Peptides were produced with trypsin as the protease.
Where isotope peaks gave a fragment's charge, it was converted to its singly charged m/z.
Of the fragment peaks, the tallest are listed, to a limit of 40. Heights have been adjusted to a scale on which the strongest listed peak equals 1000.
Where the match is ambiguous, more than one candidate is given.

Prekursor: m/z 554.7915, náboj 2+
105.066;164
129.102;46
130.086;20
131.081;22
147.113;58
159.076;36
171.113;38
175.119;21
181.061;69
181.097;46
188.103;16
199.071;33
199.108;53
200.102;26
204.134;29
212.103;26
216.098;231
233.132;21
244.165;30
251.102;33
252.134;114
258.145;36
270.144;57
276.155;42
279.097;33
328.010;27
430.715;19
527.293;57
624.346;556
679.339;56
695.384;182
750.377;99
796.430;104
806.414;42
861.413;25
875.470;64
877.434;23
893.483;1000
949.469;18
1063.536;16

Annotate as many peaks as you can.
131.081: GT-CO internal; 159.076: GT internal; 171.113: PT-CO internal; 175.119: y1+; 181.097: PT-H2O internal; 188.103: a2+; 199.071: b2-NH3+; 199.108: PT internal; 216.098: b2+; 252.134: PPG internal; 270.144: PTA internal; 527.293: y5+; 624.346: y6+; 679.339: b7+; 695.384: y7+; 796.430: y8+; 875.470: y9-H2O+; 893.483: y9+

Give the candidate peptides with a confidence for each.
SQPTAPPGTPR (confidence 0.99)

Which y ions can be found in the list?
y1, y5, y6, y7, y8 and y9.